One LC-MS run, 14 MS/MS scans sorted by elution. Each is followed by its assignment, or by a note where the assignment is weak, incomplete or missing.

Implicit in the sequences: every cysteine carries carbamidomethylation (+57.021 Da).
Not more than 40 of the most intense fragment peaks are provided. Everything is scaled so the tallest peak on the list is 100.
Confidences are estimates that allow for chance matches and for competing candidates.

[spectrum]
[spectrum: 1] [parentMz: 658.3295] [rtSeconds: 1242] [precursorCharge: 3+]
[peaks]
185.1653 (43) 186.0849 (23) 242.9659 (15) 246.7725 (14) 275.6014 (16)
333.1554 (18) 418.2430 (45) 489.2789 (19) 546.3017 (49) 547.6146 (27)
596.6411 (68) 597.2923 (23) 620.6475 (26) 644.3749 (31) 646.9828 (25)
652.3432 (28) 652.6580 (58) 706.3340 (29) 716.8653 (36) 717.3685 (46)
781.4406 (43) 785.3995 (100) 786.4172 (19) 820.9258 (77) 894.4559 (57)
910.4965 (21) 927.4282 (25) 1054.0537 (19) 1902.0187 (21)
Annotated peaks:
* 644.3749 = y6
* 781.4406 = y7
* 652.3432 = y12 2+
* 716.8653 = y13 2+
* 785.3995 = y14 2+
* 820.9258 = y15 2+
* 547.6146 = y15 3+
* 894.4559 = y16 2+
* 186.0849 = b2
* 333.1554 = b3
* 927.4282 = b9
* 652.6580 = prec-NH3 3+
* 717.3685 = y13 2+ isotope
Peptide call: NAFAHESGIHQHGVLAER 0.90
Molecular formula: C85H129N29O26
Monoisotopic mass: 1971.9664 Da
Intensity explained: 56%
Taxon: Ferrimicrobium acidiphilum

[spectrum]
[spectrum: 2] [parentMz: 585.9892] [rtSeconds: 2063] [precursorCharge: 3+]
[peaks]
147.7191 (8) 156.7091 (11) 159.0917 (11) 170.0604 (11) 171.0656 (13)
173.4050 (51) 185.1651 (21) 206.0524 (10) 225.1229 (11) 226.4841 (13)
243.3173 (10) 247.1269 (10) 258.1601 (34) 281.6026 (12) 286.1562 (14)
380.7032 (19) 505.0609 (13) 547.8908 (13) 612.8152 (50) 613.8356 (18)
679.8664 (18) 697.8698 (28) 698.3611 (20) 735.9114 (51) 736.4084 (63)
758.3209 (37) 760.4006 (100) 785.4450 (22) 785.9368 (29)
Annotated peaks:
* 760.4006 = y7
* 380.7032 = y7 2+
* 735.9114 = y13 2+
* 785.4450 = y14 2+
* 286.1562 = b2
* 613.8356 = y11-NH3 2+
* 258.1601 = a2
* 159.0917 = Imm-W
* 736.4084 = y13 2+ isotope
Peptide call: WVINQNKLPGTTAWK 0.60 or none of these 0.40

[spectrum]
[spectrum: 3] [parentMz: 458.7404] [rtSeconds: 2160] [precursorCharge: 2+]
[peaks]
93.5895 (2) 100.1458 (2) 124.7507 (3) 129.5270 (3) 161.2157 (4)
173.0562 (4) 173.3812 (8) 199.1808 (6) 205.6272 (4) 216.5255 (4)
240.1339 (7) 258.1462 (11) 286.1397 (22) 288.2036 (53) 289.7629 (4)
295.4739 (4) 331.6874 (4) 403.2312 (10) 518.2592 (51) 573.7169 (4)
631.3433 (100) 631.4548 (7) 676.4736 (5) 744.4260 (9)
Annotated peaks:
* 288.2036 = y2
* 403.2312 = y3
* 518.2592 = y4
* 631.3433 = y5
* 744.4260 = y6
* 173.0562 = b2
* 286.1397 = b3
* 258.1462 = a3
Peptide call: DGLLDDLR 0.99
Molecular formula: C38H65N11O15
Monoisotopic mass: 915.4662 Da
Intensity explained: 79%
Taxon: Ferrimicrobium acidiphilum

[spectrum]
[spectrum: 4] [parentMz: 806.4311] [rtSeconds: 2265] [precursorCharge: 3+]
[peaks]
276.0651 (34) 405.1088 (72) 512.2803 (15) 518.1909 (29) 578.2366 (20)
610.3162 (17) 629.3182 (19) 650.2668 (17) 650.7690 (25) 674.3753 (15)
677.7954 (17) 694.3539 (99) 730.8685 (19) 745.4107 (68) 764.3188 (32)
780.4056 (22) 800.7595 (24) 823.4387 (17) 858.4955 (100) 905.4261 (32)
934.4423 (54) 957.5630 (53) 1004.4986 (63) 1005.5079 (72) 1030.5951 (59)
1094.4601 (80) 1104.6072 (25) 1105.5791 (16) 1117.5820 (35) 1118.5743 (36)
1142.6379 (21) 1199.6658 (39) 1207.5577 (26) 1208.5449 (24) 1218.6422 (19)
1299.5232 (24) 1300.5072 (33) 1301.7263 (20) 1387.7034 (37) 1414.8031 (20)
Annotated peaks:
* 674.3753 = y6
* 745.4107 = y7
* 858.4955 = y8
* 957.5630 = y9
* 1142.6379 = y11
* 1199.6658 = y12
* 905.4261 = b8
* 1004.4986 = b9
* 1117.5820 = b10
* 1218.6422 = b11
* 730.8685 = b14 2+
* 780.4056 = b15 2+
* 629.3182 = b12-H2O 2+
* 800.7595 = prec-NH3 3+
* 1005.5079 = b9 isotope
Peptide call: KAMLQDM(ox)AVLTGGQVIAEEVGLK 0.60 or KAM(ox)LQDMAVLTGGQVIAEEVGLK 0.30
Taxon: Ferrimicrobium acidiphilum

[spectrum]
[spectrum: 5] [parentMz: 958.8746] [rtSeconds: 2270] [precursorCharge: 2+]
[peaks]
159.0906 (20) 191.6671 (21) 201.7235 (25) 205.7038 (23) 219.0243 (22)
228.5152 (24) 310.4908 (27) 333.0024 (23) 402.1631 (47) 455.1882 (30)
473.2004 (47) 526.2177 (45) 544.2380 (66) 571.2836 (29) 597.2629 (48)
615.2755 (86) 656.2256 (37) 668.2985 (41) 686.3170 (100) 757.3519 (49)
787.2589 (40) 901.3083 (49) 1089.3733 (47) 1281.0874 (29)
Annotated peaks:
* 656.2256 = y7
* 787.2589 = y8
* 901.3083 = y10
* 1089.3733 = y12
* 402.1631 = b5
* 473.2004 = b6
* 544.2380 = b7
* 615.2755 = b8
* 686.3170 = b9
* 757.3519 = b10
* 455.1882 = b6-H2O
* 597.2629 = b8-H2O
* 668.2985 = b9-H2O
Peptide call: DSGAAAAAAAAGMGGMGGM(ox)GGMM 0.45 or DSGAAAAAAAAGMGGMGGMGGM(ox)M 0.30 or DSGAAAAAAAAGMGGMGGMGGMM(ox) 0.10
Taxon: Ferrimicrobium acidiphilum

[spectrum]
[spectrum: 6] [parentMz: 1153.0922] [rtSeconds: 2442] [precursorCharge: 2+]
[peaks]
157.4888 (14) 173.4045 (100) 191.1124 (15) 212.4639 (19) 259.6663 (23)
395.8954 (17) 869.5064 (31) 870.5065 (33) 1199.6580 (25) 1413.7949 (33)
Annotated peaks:
* 1199.6580 = y12
* 1413.7949 = y14
Peptide call: AM(ox)LQDM(ox)AVLTGGQVIAEEVGLK 0.60 or none of these 0.40

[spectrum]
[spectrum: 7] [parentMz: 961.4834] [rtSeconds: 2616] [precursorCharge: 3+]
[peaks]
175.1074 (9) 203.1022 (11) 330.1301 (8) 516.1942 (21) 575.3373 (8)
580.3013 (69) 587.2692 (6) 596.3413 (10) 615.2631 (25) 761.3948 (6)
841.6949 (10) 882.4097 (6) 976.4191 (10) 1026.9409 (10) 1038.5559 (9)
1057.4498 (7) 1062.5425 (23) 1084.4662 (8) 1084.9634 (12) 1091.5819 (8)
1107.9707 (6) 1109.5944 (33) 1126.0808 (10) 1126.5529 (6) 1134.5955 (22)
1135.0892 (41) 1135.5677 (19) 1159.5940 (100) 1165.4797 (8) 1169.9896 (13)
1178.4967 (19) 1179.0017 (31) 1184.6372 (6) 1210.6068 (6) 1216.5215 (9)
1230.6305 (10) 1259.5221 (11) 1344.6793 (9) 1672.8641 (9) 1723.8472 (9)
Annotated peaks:
* 575.3373 = y5
* 761.3948 = y7
* 1062.5425 = y10
* 1159.5940 = y11
* 580.3013 = y11 2+
* 1230.6305 = y12
* 1344.6793 = y13
* 1672.8641 = y17
* 1134.5955 = y24 2+
* 330.1301 = b3
* 516.1942 = b5
* 615.2631 = b6
* 1210.6068 = b13
* 1723.8472 = b19
* 1126.0808 = y24-NH3 2+
* 587.2692 = a6
* 1135.0892 = y24 2+ isotope
Peptide call: DDVGEVPLGGTAVGTGLNAPPGFADGVLMR 0.90
Molecular formula: C125H200N34O42S
Monoisotopic mass: 2881.4280 Da
Intensity explained: 59%
Taxon: Ferrimicrobium acidiphilum

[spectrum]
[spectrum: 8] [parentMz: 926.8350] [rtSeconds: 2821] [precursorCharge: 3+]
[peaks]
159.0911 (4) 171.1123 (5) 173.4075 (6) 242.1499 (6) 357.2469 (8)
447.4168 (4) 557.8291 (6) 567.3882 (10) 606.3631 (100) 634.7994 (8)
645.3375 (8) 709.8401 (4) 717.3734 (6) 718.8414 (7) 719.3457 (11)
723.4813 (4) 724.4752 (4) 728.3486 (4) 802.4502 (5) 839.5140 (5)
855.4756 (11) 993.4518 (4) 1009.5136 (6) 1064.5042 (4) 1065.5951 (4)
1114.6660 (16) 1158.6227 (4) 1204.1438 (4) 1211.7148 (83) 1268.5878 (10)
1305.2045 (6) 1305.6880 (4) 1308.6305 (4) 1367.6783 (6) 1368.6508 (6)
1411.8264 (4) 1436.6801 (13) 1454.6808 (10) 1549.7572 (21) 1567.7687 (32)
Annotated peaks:
* 357.2469 = y3
* 567.3882 = y5
* 723.4813 = y7
* 1114.6660 = y10
* 557.8291 = y10 2+
* 1211.7148 = y11
* 606.3631 = y11 2+
* 1411.8264 = y13
* 171.1123 = b2
* 242.1499 = b3
* 1009.5136 = b10
* 1268.5878 = b13
* 634.7994 = b13 2+
* 1367.6783 = b14
* 1454.6808 = b15
* 1567.7687 = b16
* 1436.6801 = b15-H2O
* 718.8414 = b15-H2O 2+
* 1549.7572 = b16-H2O
* 645.3375 = internal-PPFFGV
* 719.3457 = b15-H2O 2+ isotope
Peptide call: AVAMASELVHSGDVSLPPFFGVPLPIK 0.90
Molecular formula: C130H204N30O35S
Monoisotopic mass: 2777.4826 Da
Intensity explained: 80%
Taxon: Ferrimicrobium acidiphilum

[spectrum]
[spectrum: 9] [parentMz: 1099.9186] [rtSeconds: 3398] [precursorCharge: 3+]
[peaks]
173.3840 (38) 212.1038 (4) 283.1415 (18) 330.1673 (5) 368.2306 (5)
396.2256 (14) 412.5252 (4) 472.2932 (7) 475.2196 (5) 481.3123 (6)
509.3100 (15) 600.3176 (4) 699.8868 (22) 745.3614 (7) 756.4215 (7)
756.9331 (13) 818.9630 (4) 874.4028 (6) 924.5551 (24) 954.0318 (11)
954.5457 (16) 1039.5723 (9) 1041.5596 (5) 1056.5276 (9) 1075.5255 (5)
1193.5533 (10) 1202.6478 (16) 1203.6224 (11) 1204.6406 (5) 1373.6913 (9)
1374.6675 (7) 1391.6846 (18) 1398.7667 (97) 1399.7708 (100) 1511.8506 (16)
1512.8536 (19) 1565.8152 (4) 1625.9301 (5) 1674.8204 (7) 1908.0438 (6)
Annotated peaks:
* 472.2932 = y4
* 924.5551 = y8
* 1039.5723 = y9
* 1202.6478 = y10
* 1398.7667 = y12
* 699.8868 = y12 2+
* 1511.8506 = y13
* 756.4215 = y13 2+
* 954.0318 = y18 2+
* 330.1673 = b3
* 745.3614 = b7
* 874.4028 = b8
* 1391.6846 = b13
* 368.2306 = y3-NH3
* 1373.6913 = b13-H2O
* 1374.6675 = b13-NH3
* 212.1038 = internal-PGG
* 283.1415 = internal-PGGA
* 396.2256 = internal-PGGAI
* 475.2196 = internal-PVYD
* 509.3100 = internal-PGGAIL
* 1399.7708 = y12 isotope
* 1512.8536 = y13 isotope
Peptide call: SLEMQGVETVFGLPGGAILPVYDPLLESPIR 0.90
Molecular formula: C151H241N35O45S
Monoisotopic mass: 3296.7367 Da
Intensity explained: 75%
Taxon: Ferrimicrobium acidiphilum

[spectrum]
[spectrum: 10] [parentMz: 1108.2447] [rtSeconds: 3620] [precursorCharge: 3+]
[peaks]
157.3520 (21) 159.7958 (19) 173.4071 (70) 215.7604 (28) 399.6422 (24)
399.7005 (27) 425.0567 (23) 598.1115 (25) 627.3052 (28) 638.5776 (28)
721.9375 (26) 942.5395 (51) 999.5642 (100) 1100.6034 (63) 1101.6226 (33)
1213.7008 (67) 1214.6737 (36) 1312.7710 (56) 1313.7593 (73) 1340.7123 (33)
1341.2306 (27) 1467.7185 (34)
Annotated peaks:
* 942.5395 = y10
* 999.5642 = y11
* 1100.6034 = y12
* 1213.7008 = y13
* 1312.7710 = y14
* 627.3052 = b6-NH3
Peptide call: VTLDNTPPELAADIM(ox)DQGIVLTGGGALLAGLDR 0.60 or none of these 0.40

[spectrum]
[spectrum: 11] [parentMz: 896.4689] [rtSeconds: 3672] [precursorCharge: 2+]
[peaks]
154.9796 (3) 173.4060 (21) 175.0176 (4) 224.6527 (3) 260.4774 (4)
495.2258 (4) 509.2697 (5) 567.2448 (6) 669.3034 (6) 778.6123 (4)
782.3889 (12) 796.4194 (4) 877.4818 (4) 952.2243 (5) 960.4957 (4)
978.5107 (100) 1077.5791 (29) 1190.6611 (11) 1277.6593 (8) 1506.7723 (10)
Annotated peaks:
* 509.2697 = y5
* 669.3034 = y6
* 782.3889 = y7
* 978.5107 = y9
* 1077.5791 = y10
* 1190.6611 = y11
* 1506.7723 = y14
* 960.4957 = y9-H2O
* 796.4194 = b8-H2O
Peptide call: ATIDNSLVPVLCGSAFK 0.90
Molecular formula: C79H130N20O25S
Monoisotopic mass: 1790.9237 Da
Intensity explained: 73%
Taxon: Ferrimicrobium acidiphilum

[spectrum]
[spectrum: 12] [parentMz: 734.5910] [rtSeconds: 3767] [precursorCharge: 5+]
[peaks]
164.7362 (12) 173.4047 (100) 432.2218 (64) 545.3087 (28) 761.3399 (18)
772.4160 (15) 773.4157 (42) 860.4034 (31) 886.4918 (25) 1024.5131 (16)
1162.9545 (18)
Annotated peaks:
* 432.2218 = y4
* 545.3087 = y5
* 773.4157 = y7
* 886.4918 = y8
* 761.3399 = b7
* 860.4034 = b8
Peptide call: AMLQDMAVLTGGQVIAEEVGLKLENATLDLLGEAR 0.60 or none of these 0.40

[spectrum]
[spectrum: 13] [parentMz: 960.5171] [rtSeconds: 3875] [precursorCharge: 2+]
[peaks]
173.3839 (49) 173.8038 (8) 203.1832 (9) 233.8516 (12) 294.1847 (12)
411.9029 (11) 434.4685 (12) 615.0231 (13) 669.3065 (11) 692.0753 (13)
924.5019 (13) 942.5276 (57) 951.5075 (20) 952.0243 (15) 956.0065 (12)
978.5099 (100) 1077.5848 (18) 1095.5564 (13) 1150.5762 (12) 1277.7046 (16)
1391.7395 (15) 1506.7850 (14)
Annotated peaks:
* 294.1847 = y2
* 669.3065 = y6
* 978.5099 = y9
* 1077.5848 = y10
* 1277.7046 = y12
* 1391.7395 = y13
* 1506.7850 = y14
* 942.5276 = b9
* 924.5019 = b9-H2O
* 951.5075 = prec-H2O 2+
* 952.0243 = prec-NH3 2+
Peptide call: KATIDNSLVPVLCGSAFK 0.90
Molecular formula: C85H142N22O26S
Monoisotopic mass: 1919.0186 Da
Intensity explained: 64%
Taxon: Ferrimicrobium acidiphilum

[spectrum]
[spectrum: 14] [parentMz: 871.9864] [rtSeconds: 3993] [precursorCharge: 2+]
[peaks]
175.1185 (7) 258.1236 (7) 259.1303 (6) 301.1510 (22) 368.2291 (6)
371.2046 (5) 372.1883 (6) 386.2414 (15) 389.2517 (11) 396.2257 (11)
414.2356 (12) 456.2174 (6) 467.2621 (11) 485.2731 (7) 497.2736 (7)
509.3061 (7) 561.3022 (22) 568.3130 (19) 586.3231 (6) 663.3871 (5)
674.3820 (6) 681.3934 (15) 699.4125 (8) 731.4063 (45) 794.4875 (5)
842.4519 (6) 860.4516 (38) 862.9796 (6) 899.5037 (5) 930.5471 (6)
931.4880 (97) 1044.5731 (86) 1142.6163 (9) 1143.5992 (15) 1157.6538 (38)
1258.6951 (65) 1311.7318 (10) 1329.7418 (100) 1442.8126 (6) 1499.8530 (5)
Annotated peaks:
* 175.1185 = y1
* 389.2517 = y3
* 561.3022 = y5
* 674.3820 = y6
* 731.4063 = y7
* 860.4516 = y8
* 931.4880 = y9
* 1044.5731 = y10
* 1157.6538 = y11
* 1258.6951 = y12
* 1329.7418 = y13
* 1442.8126 = y14
* 1499.8530 = y15
* 301.1510 = b4
* 414.2356 = b5
* 485.2731 = b6
* 586.3231 = b7
* 699.4125 = b8
* 1311.7318 = y13-H2O
* 396.2257 = b5-H2O
* 467.2621 = b6-H2O
* 568.3130 = b7-H2O
* 681.3934 = b8-H2O
* 794.4875 = b9-H2O
* 386.2414 = a5
* 862.9796 = prec-H2O 2+
Peptide call: ATAGIATLLAEGIGDTIR 0.99
Molecular formula: C75H131N21O26
Monoisotopic mass: 1741.9574 Da
Intensity explained: 88%
Taxon: Ferrimicrobium acidiphilum

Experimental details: The sample is from Ferrimicrobium acidiphilum DSM 19497. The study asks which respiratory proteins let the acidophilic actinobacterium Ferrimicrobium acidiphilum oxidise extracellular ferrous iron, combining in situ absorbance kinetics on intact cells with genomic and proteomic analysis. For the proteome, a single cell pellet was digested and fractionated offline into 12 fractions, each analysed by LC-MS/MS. Experimental condition: strain: DSM 19497; material: cells. Protein digestion was performed with trypsin. Fragmentation was carried out by HCD, with Orbitrap Fusion as the instrument.